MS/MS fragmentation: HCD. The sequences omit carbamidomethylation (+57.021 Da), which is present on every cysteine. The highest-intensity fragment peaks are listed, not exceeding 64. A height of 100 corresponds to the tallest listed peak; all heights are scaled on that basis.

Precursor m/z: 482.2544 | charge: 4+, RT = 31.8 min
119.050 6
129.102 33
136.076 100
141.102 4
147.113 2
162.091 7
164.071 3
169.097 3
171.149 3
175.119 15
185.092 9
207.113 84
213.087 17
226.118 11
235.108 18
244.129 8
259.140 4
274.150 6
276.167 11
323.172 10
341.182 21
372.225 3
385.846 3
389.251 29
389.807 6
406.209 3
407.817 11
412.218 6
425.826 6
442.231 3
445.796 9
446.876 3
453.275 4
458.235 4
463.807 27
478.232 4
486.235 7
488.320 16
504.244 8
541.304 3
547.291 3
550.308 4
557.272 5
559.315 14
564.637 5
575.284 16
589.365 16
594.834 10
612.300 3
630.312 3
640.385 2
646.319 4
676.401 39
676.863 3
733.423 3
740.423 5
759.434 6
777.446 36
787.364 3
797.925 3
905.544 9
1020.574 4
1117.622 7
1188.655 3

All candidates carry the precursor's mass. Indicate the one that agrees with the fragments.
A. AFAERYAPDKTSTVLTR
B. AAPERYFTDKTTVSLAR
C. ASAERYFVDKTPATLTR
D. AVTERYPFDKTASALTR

Select A (AFAERYAPDKTSTVLTR). Matching b and y ions: 14 for A, 1 for B, 4 for C and 3 for D.

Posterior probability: 90%
Peaks accounted for:
175.119,y1
276.167,y2
389.251,y3
488.320,y4
589.365,y5
676.401,y6
777.446,y7
905.544,y8
453.275,y8^2
1020.574,y9
1117.622,y10
559.315,y10^2
1188.655,y11
594.834,y11^2
259.140,y2-17
372.225,y3-17
759.434,y7-18
550.308,y10-18^2
141.102,internal-AP-28
169.097,internal-AP
185.092,internal-PD-28
207.113,internal-YA-28
213.087,internal-PD
235.108,internal-YA
244.129,internal-DK
341.182,internal-PDK
412.218,internal-APDK
442.231,internal-PDKT
630.312,internal-PDKTST
136.076,imm. Y